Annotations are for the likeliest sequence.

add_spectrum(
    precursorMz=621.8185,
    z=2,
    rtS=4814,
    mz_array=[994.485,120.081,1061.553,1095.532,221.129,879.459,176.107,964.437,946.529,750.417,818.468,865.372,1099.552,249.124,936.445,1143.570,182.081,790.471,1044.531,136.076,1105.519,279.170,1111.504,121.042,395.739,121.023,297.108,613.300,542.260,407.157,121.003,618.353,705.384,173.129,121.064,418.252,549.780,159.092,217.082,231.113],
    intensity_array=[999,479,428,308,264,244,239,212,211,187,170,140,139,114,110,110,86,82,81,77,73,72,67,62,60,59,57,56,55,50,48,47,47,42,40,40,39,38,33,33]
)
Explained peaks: {"120.081": "imm. F", "136.076": "imm. Y", "159.092": "imm. W", "182.081": "y1+", "297.108": "y2+", "407.157": "y3-H2O+", "613.300": "precursor-NH3++", "618.353": "b4+", "705.384": "b5+", "790.471": "a6+", "818.468": "b6+", "946.529": "b7+", "1044.531": "b8-NH3+", "1061.553": "b8+"}
Peptide call: RKFWSLQDY
Assignment confidence: 0.99
Other candidates: none
PTMs: none
Formula: C59H83N15O15
Precursor mass error: +2.5 ppm
Matched intensity: 34%
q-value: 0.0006
Taxon: Homo sapiens
Order taken from the database: R1-W4

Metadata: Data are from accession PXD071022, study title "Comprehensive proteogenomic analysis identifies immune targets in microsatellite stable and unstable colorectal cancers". The material is from Homo sapiens. The sample: material: primary tumor tissue (colon); clinical group: colorectal adenocarcinoma; extract: HLA class I peptides (W6/32 immunoprecipitation). The peptides were measured without protease digestion. MS instrument: Orbitrap Ascend.